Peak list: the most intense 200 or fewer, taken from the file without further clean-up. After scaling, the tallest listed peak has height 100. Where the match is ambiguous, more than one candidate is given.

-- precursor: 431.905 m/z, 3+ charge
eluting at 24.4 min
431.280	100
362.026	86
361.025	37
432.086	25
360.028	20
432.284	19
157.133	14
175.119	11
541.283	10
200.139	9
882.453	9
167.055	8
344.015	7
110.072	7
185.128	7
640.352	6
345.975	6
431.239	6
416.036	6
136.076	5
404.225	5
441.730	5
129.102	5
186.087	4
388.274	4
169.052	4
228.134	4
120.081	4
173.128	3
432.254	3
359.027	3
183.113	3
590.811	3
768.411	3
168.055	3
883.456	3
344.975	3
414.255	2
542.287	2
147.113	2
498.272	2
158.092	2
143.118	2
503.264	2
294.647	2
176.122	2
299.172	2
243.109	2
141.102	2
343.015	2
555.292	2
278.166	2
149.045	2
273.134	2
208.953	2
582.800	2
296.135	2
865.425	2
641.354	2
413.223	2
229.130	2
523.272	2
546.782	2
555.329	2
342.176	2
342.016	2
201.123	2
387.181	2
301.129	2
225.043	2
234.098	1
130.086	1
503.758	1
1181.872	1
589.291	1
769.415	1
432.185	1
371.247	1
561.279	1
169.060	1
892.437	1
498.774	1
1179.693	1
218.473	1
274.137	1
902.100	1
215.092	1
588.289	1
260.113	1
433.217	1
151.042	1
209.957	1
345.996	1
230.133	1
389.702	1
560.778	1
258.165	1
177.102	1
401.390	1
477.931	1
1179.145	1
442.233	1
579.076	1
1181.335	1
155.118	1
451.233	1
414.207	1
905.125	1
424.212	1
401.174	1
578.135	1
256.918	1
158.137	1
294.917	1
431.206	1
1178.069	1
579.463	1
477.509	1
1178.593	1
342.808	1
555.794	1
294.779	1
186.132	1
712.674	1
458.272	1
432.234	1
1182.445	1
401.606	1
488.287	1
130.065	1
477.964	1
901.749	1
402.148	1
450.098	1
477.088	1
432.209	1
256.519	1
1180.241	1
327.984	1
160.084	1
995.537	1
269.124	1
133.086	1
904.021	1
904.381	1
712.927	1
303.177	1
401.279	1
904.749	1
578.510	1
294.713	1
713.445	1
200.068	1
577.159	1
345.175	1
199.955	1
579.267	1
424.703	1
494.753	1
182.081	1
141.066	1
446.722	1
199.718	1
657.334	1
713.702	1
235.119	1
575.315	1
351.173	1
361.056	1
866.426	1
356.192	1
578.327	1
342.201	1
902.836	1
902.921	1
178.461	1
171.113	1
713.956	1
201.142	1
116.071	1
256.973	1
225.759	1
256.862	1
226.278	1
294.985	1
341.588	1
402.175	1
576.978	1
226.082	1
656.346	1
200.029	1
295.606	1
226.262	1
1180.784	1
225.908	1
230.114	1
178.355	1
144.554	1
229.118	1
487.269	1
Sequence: LANINQVHTQR
Probability: 0.99
PTMs: none
Formula: C54H92N20O17
Monoisotopic mass: 1292.6949 Da
Cleavages seen: 10 of 10
Species: Phaffia rhodozyma
Precursor neutral mass: 1292.693 Da
Labelled peaks: Imm-H (110.072); a2+ (157.133); y1-NH3+ (158.092); a2+ 13C (158.137); y1+ (175.119); y1+ 13C (176.122); b2+ (185.128); b2+ 13C (186.132); b3+ (299.172); y2+ (303.177); int. NIN (342.176); int. INQ (356.192); y3+ (404.225); y7++ (441.730); y7++ 13C (442.233); b9-H2O++ (487.269); y8++ (498.272); y8++ 13C (498.774); y4-H2O+ (523.272); y4+ (541.283); y4+ 13C (542.287); y9-NH3++ (546.782); y9++ (555.292); y9++ 13C (555.794); y10++ (590.811); y5+ (640.352); y5+ 13C (641.354); y6+ (768.411); y6+ 13C (769.415); y7-NH3+ (865.425); y7-NH3+ 13C (866.426); y7+ (882.453); y7+ 13C (883.456); y8+ (995.537)

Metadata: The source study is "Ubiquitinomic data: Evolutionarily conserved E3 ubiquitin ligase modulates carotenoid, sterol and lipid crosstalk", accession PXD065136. The biological source of the sample is Phaffia rhodozyma. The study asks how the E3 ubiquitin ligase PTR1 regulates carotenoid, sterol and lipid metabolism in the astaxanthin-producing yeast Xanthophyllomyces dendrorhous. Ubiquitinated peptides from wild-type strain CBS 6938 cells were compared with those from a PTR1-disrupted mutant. Sample conditions: strain: CBS 6938; material: cells; time: 12 h culture; extract: K-ε-GG ubiquitin remnant peptide enrichment. Proteins were subjected to digestion with trypsin. Spectra were acquired by HCD fragmentation; the instrument was Q Exactive HF-X.